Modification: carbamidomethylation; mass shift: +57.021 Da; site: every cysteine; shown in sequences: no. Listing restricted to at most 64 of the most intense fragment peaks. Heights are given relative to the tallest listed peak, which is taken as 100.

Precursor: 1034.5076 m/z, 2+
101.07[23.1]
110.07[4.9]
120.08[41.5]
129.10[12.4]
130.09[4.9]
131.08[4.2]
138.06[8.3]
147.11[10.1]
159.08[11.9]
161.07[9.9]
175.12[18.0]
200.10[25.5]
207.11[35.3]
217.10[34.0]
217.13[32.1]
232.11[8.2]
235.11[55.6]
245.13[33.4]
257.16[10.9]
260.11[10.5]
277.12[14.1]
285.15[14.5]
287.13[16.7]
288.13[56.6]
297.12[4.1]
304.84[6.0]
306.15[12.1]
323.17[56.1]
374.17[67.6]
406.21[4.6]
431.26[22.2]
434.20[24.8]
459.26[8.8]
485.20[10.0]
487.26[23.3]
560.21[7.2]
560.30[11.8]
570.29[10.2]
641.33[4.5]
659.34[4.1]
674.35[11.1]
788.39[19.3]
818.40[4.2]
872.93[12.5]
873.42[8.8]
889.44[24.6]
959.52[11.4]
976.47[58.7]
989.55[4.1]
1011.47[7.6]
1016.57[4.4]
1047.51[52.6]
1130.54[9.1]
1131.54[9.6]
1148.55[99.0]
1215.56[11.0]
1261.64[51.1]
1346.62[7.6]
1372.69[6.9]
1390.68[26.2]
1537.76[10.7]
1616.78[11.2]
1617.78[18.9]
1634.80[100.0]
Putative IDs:
- FSAQPFEITASTNNEGNLK - confident
Precursor mass error: +4.7 ppm; Matched intensity: 83%; Protein's organism: Homo sapiens; Neutral mass: 2067.001 Da; Order not shown by the fragments: F1-S2, G16-L18
Labelled peaks:
101.07[23.1] immonium Q
110.07[4.9] ?
120.08[41.5] immonium F
129.10[12.4] y_1-H2O+
130.09[4.9] y_1-NH3+
131.08[4.2] int SA-CO
138.06[8.3] ?
147.11[10.1] y_1+
159.08[11.9] int SA
161.07[9.9] ?
175.12[18.0] ?
200.10[25.5] int AQ
207.11[35.3] a_2+
217.10[34.0] b_2-H2O+
217.13[32.1] int PF-CO
232.11[8.2] ?
235.11[55.6] b_2+
245.13[33.4] int PF
257.16[10.9] ?
260.11[10.5] ?
277.12[14.1] int FE
285.15[14.5] int GNL
287.13[16.7] int SAQ
288.13[56.6] b_3-H2O+
297.12[4.1] ?
304.84[6.0] ?
306.15[12.1] b_3+
323.17[56.1] ?
374.17[67.6] int PFE
406.21[4.6] a_4+
431.26[22.2] y_4+
434.20[24.8] b_4+
459.26[8.8] ?
485.20[10.0] ?
487.26[23.3] int PFEI
560.21[7.2] ?
560.30[11.8] y_5+
570.29[10.2] ?
641.33[4.5] ?
659.34[4.1] int PFEITA
674.35[11.1] y_6+
788.39[19.3] y_7+
818.40[4.2] ?
872.93[12.5] y_16-H2O++
873.42[8.8] y_16-NH3++
889.44[24.6] y_8+
959.52[11.4] ?
976.47[58.7] y_9+
989.55[4.1] ?
1011.47[7.6] ?
1016.57[4.4] ?
1047.51[52.6] y_10+
1130.54[9.1] y_11-H2O+
1131.54[9.6] y_11-NH3+
1148.55[99.0] y_11+
1215.56[11.0] ?
1261.64[51.1] y_12+
1346.62[7.6] ?
1372.69[6.9] ?
1390.68[26.2] y_13+
1537.76[10.7] y_14+
1616.78[11.2] y_15-H2O+
1617.78[18.9] y_15-NH3+
1634.80[100.0] y_15+

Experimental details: In terms of species, the sample is from Homo sapiens. Fragmented using HCD.